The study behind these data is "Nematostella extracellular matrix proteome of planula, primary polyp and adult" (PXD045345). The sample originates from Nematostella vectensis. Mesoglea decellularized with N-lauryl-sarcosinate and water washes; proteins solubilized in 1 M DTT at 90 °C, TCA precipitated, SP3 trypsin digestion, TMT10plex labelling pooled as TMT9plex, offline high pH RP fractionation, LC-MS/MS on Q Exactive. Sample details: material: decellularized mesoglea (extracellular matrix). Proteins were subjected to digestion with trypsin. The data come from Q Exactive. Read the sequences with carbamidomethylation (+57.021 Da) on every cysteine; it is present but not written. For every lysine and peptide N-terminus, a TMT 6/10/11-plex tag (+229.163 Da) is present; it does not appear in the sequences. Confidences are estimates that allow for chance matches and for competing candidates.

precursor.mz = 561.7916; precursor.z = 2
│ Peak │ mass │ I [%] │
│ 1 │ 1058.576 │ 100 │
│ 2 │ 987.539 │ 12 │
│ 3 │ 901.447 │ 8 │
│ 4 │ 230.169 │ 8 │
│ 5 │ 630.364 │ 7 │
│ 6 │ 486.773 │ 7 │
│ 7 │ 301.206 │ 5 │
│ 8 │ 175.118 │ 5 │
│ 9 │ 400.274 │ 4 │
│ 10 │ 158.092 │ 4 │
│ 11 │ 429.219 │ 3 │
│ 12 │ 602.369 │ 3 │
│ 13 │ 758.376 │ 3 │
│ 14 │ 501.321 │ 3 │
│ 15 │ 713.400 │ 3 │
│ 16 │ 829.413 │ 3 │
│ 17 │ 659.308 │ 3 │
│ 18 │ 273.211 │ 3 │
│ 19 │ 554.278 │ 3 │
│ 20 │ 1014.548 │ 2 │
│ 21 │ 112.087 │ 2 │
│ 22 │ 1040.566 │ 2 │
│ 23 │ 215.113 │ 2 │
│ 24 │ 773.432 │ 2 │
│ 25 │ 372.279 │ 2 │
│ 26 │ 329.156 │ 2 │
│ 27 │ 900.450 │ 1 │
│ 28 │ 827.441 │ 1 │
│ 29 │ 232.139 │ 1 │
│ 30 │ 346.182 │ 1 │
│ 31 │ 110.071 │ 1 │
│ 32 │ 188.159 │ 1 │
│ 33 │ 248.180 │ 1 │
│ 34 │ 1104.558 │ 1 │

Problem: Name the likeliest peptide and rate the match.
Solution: AVTEM(+15.99)NGR
Match confidence: 0.99
Next best: n/a

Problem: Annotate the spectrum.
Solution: 112.087: Imm-R-NH3 | 158.092: y1-NH3 | 175.118: y1 | 215.113: y2-NH3 | 230.169: intact tag | 232.139: y2 | 273.211: a1 | 301.206: b1 | 329.156: y3-NH3 | 346.182: y3 | 372.279: a2 | 400.274: b2 | 429.219: y4-CH4SO | 501.321: b3 | 602.369: a4 | 630.364: b4 | 659.308: y6-CH4SO | 713.400: b5-CH4SO | 758.376: y7-CH4SO | 827.441: b6-CH4SO

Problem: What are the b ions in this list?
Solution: b1, b2, b3 and b4.

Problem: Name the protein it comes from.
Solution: Polyadenylate-binding protein (NEMVEDRAFT_v1g230864, A7SSV8), residues 353 to 360.

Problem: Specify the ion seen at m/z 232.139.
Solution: Peak m/z 232.139 -> y2: the last 2 residues (GR), charge 1+.